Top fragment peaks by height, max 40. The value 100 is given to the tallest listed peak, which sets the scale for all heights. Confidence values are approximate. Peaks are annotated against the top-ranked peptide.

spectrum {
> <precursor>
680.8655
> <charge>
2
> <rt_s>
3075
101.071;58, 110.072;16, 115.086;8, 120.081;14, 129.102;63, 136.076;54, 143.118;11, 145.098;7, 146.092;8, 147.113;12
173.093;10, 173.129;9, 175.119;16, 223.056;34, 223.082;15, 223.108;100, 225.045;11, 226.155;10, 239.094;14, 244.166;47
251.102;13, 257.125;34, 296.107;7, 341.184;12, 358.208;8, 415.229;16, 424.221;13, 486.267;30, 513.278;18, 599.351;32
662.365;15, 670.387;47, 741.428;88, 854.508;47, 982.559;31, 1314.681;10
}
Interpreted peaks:
- 147.11: y1
- 244.17: y2
- 358.21: y3
- 415.23: y4
- 486.27: y5
- 599.35: y6
- 670.39: y7
- 741.43: y8
- 854.51: y9
- 982.56: y10
- 251.10: b2
- 129.10: y1-H2O
- 226.16: y2-H2O
- 341.18: y3-NH3
- 223.11: a2
- 257.13: internal QQ
- 101.07: immonium Q
- 136.08: immonium Y
Interpretation: SYQQLAALAGNPK 99%
Modifications: none
Precursor error: +1.3 ppm
Cleavages seen: 11 of 12
From protein: Methylated-DNA--protein-cysteine methyltransferase (MGMT, P16455)
Taxon: Homo sapiens

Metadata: organism=Homo sapiens. The sample: material: liver tissue; method: LC-MS/MS, Q Exactive HF. Peptide fragmentation: HCD.